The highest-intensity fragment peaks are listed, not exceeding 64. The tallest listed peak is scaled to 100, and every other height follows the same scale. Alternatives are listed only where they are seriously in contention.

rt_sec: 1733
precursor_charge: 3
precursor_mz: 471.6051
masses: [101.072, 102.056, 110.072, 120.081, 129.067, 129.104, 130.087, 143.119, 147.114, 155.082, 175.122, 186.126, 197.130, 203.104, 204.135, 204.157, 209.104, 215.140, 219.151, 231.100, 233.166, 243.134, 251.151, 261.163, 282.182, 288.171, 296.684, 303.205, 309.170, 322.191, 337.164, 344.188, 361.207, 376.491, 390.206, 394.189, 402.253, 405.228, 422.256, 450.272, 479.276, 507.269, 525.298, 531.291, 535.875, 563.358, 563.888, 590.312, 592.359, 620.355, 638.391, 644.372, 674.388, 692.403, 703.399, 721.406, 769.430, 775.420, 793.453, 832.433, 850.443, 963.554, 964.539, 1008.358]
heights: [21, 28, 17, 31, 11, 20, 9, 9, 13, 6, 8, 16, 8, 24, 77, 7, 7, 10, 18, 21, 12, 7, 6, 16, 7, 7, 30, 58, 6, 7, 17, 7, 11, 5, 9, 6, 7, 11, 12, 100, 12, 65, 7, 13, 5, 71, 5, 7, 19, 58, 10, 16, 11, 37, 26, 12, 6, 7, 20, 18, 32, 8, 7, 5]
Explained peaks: 101.072 [a2+]; 102.056 [immonium E]; 110.072 [immonium H]; 120.081 [immonium F]; 129.067 [b2+]; 129.104 [y1-H2O+]; 130.087 [y1-NH3+]; 147.114 [y1+]; 186.126 [y2-H2O+]; 197.130 [IT-H2O internal]; 203.104 [TE-CO internal]; 204.135 [y2+]; 209.104 [AH internal]; 215.140 [IT internal]; 231.100 [TE internal]; 233.166 [IF-CO internal]; 243.134 [EI internal]; 251.151 [HL internal]; 261.163 [IF internal]; 282.182 [y5++]; 303.205 [y3+]; 309.170 [a4+]; 322.191 [AHL internal]; 337.164 [b4+]; 361.207 [b8++]; 390.206 [EIF internal]; 450.272 [y4+]; 479.276 [a6+]; 507.269 [b6+]; 563.358 [y5+]; 592.359 [a7+]; 620.355 [b7+]; 674.388 [y6-H2O+]; 692.403 [y6+]; 703.399 [b8-H2O+]; 721.406 [b8+]; 793.453 [y7+]; 832.433 [b9-H2O+]; 850.443 [b9+]; 963.554 [y9+]
Candidate: GAAHLGITEIFVGK
Probability: 99%
Lower-ranked matches: none close
Mods: none; Formula: C65H105N17O18; Calculated monoisotopic mass: 1411.7823 Da; Intensity explained: 81%; Source protein: SufD family Fe-S cluster assembly protein (C3Y92_11280, A0A4P6HNY0); Protein positions: 163-176

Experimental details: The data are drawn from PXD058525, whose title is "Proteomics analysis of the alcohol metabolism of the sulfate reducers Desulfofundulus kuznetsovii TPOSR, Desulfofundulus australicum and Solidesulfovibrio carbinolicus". Conditions of this sample: material: cells; genotype: wild type; treatment: electron donor: ethanol; dose: 20 mM; medium: sulfate basal medium with cobalt and vitamin B12; time: mid-exponential phase. Cleavage enzyme: trypsin. The fragmentation method was HCD, and the measurements were made on Orbitrap Exploris 480.